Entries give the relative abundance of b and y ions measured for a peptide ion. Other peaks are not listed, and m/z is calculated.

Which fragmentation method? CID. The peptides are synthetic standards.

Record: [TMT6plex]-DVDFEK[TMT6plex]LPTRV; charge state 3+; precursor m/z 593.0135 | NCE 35
345.197 / 51 b1
471.819 / 128 y6^2
472.288 / 128 y4
559.292 / 563 b3
596.834 / 77 b6^2
609.874 / 999 y8^2
653.376 / 307 b7^2
667.388 / 26 y9^2
716.922 / 179 y10^2
752.427 / 77 b9^2
835.404 / 51 b5

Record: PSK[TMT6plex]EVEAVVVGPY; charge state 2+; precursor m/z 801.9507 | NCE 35
279.134 / 240 y2
336.155 / 200 y3
435.224 / 140 y4
450.255 / 50 b6^2
485.774 / 70 b7^2
534.292 / 120 y5
535.308 / 440 b8^2
542.350 / 40 b3
584.842 / 969 b9^2
633.361 / 20 y6
634.377 / 999 b10^2
662.887 / 529 b11^2
671.393 / 40 b4
709.908 / 20 y11^2
753.424 / 10 y12^2
770.461 / 310 b5
899.504 / 40 b6
970.541 / 20 b7
1069.609 / 140 b8
1168.677 / 180 b9
1267.746 / 120 b10
1324.767 / 70 b11

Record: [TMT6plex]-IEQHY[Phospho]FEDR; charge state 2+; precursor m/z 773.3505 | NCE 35
290.146 / 430 y2
343.254 / 310 b1
369.211 / 70 b4^2
419.188 / 50 y3
472.297 / 649 b2
473.676 / 220 y6^2
490.726 / 150 b5^2
537.706 / 30 y7^2
564.260 / 110 b6^2
566.257 / 140 y4
600.355 / 410 b3
602.227 / 140 y8^2
628.781 / 270 b7^2
686.295 / 529 b8^2
737.414 / 480 b4
809.287 / 280 y5
946.345 / 290 y6
980.444 / 170 b5
1074.404 / 60 y7
1127.512 / 100 b6
1203.447 / 220 y8
1256.555 / 639 b7
1371.582 / 999 b8